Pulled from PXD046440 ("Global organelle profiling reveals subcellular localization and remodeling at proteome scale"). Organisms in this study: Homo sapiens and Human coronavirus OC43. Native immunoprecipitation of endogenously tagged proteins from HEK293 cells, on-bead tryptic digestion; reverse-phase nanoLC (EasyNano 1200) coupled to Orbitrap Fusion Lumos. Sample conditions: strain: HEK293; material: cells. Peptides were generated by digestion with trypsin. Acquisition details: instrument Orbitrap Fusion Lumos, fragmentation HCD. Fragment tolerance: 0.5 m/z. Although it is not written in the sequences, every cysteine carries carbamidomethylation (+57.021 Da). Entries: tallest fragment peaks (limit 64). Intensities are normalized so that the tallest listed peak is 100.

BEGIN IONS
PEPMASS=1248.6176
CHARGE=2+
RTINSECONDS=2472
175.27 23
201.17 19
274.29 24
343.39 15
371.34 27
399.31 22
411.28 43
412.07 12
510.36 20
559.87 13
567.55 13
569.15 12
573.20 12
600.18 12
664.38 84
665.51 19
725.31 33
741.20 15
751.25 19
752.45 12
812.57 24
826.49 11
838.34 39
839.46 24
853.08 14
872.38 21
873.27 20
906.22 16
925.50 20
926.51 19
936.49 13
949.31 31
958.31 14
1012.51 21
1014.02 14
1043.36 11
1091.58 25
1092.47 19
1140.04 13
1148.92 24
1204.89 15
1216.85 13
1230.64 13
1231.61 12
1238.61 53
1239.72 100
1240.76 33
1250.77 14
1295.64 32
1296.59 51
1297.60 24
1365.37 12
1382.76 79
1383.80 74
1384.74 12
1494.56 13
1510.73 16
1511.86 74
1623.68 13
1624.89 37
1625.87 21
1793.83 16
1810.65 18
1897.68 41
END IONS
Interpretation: SLLGLDSGELQ(deam)SGPESSSSPGVHVR, probability 0.80 / SLLGLDSGELQSGPESSSSPGVHVR picked at isotope +1, probability 0.10
The extra dalton could be deamidation or an isotope peak.
Protein's organism: Homo sapiens
Identified fragments (top candidate): 175.27 -> y1 | 201.17 -> b2 | 274.29 -> y2 | 343.39 -> a4 | 371.34 -> b4 | 411.28 -> y3 | 510.36 -> y4 | 567.55 -> y5 | 664.38 -> y6 | 665.51 -> y6 13C | 725.31 -> b8-H2O | 751.25 -> y7 | 752.45 -> y7 13C | 838.34 -> y8 | 839.46 -> y8 13C | 872.38 -> b9 | 906.22 -> y18^2 | 925.50 -> y9 | 949.31 -> y19^2 | 1012.51 -> y10 | 1148.92 -> y23^2 | 1230.64 -> a13 | 1238.61 -> y12 | 1239.72 -> precursor-H2O^2 | 1295.64 -> y13 | 1382.76 -> y14 | 1383.80 -> y14 13C | 1511.86 -> y15 | 1624.89 -> y16 | 1625.87 -> y16 13C | 1793.83 -> y18-NH3 | 1810.65 -> y18 | 1897.68 -> y19